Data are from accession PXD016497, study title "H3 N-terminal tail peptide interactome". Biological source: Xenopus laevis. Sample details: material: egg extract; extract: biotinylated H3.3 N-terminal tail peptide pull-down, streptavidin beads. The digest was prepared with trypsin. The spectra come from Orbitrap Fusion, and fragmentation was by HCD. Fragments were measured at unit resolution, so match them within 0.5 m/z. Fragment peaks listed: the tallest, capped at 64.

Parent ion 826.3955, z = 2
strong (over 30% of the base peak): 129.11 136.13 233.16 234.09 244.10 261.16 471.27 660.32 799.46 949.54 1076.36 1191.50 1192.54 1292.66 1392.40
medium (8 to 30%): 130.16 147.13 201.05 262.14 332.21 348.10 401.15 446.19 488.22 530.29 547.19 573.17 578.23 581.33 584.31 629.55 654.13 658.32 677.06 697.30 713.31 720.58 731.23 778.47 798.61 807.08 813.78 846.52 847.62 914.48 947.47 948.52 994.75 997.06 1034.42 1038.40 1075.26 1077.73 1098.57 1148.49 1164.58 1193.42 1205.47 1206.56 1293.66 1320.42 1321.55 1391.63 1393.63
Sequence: LFAEDETDALQNASK
Assignment confidence: very high, 99%
PTMs: none; Formula: C70H110N18O28; Monoisotopic mass: 1650.7737 Da; Precursor mass error: +1.7 ppm; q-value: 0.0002; Order taken from the database: L1-F2, Q11-S14
Annotated peaks: {"129.11": "y1-H2O", "147.13": "y1", "233.16": "a2", "261.16": "b2", "332.21": "b3", "401.15": "y4-H2O", "547.19": "y5", "660.32": "y6", "713.31": "y7-H2O", "731.23": "y7", "846.52": "y8", "947.47": "y9", "948.52": "y9 13C", "1076.36": "y10", "1191.50": "y11", "1192.54": "y11 13C", "1320.42": "y12", "1391.63": "y13"}